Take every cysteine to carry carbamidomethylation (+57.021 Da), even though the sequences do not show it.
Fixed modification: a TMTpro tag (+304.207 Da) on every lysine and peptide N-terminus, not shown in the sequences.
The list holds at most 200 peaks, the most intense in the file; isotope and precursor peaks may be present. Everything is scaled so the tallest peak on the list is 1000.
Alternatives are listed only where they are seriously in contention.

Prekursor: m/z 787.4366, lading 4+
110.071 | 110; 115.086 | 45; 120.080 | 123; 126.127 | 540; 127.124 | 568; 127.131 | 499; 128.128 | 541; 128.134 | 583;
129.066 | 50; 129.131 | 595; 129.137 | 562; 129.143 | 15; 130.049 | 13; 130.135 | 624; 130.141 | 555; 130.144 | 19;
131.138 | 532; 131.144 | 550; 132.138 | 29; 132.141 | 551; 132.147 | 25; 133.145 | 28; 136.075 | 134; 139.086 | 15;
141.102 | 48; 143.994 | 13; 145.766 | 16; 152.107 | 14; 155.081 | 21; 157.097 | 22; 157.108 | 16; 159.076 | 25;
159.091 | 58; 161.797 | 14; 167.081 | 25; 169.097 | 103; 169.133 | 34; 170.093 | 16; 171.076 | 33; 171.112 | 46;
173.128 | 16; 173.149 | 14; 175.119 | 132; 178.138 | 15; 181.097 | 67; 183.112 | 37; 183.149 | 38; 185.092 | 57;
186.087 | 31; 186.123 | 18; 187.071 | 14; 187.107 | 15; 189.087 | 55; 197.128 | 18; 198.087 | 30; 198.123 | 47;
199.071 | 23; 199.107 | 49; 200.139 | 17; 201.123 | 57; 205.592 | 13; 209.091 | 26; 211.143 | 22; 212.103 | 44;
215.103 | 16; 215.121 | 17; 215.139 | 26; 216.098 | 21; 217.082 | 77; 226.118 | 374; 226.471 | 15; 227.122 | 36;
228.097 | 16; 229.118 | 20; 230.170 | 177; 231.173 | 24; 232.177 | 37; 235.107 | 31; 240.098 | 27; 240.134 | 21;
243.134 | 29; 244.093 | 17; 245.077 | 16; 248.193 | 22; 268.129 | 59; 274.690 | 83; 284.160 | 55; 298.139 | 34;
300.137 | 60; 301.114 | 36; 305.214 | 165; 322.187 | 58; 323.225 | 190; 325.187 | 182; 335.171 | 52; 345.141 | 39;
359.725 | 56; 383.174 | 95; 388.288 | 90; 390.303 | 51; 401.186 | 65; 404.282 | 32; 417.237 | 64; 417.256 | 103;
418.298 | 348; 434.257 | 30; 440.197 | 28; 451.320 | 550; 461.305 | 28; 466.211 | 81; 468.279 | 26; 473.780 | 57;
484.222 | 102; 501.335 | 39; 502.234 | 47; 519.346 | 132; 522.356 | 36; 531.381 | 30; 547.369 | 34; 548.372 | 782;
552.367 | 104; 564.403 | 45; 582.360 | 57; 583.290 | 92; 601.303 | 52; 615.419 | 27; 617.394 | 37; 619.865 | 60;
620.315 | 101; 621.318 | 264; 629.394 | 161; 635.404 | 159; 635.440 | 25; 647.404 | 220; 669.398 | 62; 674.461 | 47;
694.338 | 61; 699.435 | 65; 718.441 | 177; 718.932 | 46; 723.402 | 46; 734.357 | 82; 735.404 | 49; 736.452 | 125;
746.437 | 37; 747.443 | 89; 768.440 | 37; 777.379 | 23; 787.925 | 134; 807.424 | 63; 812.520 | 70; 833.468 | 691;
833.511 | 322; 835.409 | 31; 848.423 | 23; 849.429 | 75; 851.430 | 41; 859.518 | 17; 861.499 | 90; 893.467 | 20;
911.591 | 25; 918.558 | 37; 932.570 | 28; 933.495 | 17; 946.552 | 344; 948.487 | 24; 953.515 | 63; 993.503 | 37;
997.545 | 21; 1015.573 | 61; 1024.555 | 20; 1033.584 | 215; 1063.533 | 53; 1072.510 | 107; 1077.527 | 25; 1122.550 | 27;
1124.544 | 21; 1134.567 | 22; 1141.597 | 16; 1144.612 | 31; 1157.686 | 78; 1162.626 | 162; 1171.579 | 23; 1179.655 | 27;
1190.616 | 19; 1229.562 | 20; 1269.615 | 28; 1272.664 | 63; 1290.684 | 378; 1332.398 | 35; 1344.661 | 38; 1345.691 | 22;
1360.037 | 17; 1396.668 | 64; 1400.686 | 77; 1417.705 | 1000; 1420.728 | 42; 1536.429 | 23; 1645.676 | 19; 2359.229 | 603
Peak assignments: 126.127 tag reporter; 127.124 tag reporter; 127.131 tag reporter; 128.128 tag reporter; 128.134 tag reporter; 129.131 tag reporter; 129.137 tag reporter; 129.143 tag reporter; 130.135 tag reporter; 130.141 tag reporter; 130.144 tag reporter; 131.138 tag reporter; 131.144 tag reporter; 132.138 tag reporter; 132.141 tag reporter; 132.147 tag reporter; 133.145 tag reporter; 141.102 int(PA-CO); 157.097 int(SP-CO); 159.076 int(AD-CO); 167.081 int(SP-H2O); 169.097 int(PA); 169.133 int(VP-CO); 171.076 int(TS-H2O); 171.112 int(PT-CO); 173.128 int(IS-CO); 181.097 int(PT-H2O); 183.112 int(IS-H2O); 185.092 int(SP); 187.071 int(AD); 189.087 int(TS); 197.128 int(VP); 198.123 int(QP-CO); 199.071 int(SE-H2O); 199.107 int(PT); 201.123 int(IS); 217.082 int(SE); 226.118 int(QP); 227.122 int(QP) isotope; 229.118 int(DI); 274.690 y2^2+; 300.137 int(PAM); 305.214 tag ion; 325.187 int(VPQ); 345.141 int(SEQ); 359.725 y4-H2O^2+; 390.303 a1; 401.186 int(PAMT); 417.256 y5^2+; 418.298 b1; 451.320 y1; 501.335 b2-H2O; 502.234 int(PAMTT); 519.346 b2; 548.372 y2; 601.303 int(PAMTTV); 617.394 y3-H2O; 629.394 b3-H2O; 635.404 y3; 647.404 b3; 718.441 b4; 736.452 y4; 833.468 b5; 833.511 y5; 918.558 a6; 932.570 y6; 946.552 b6; 1015.573 b7-H2O; 1033.584 b7; 1144.612 b8-H2O; 1157.686 y8; 1162.626 b8; 1272.664 b9-H2O; 1290.684 b9
Match: LTQADISEQPAMTTVVPQVPTSPK
Confidence in the match: very strong
Other candidates: none found
PTMs: only the fixed ones
Molecular formula: C126[13C]14H234N30[15N]4O44S
Precursor mass error: -0.5 ppm
Matched intensity: 66%
Backbone bonds with an ion: 16 of 23
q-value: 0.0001
Order not shown by the fragments: P10-V16, P17-Q18

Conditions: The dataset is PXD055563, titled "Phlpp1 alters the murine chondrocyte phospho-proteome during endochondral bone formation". The sample was prepared from Mus musculus. Sample details: material: chondrocytes; extract: total protein (unenriched); fraction: 07. Cleaved with trypsin. Acquired on Orbitrap Fusion Lumos.